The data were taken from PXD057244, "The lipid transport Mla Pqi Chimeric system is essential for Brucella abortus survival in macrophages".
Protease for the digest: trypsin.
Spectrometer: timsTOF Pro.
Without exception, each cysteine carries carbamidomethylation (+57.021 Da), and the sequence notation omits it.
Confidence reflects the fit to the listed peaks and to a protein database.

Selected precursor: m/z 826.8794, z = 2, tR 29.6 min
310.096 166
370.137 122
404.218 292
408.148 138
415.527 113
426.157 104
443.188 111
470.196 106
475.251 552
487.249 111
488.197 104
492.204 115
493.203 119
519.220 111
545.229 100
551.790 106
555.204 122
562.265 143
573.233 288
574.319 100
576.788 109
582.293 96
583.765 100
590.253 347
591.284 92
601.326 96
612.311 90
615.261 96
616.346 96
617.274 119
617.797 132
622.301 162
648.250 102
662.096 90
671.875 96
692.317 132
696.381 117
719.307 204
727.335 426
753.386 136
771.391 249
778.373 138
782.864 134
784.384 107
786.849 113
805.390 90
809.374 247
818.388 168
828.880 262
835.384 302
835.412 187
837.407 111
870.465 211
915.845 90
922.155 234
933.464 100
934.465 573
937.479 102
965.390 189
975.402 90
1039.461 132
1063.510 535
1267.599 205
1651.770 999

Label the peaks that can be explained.
404.22 = y4, 475.25 = y5 +A, 574.32 = y6 +V, 934.47 = y9 +VM(ox)N, 1063.51 = y10 +E, 1267.60 = y12 +GF, 727.34 = y14++ +AD, 443.19 = b5, 590.25 = b6 +F, 719.31 = b7 +E, 870.47 = y9-CH4SO, 426.16 = b5-NH3, 573.23 = b6-NH3, 562.27 = a6

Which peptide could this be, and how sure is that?
AQADGFEVM(ox)NVADAAK [99%]

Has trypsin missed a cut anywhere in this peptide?
There are none.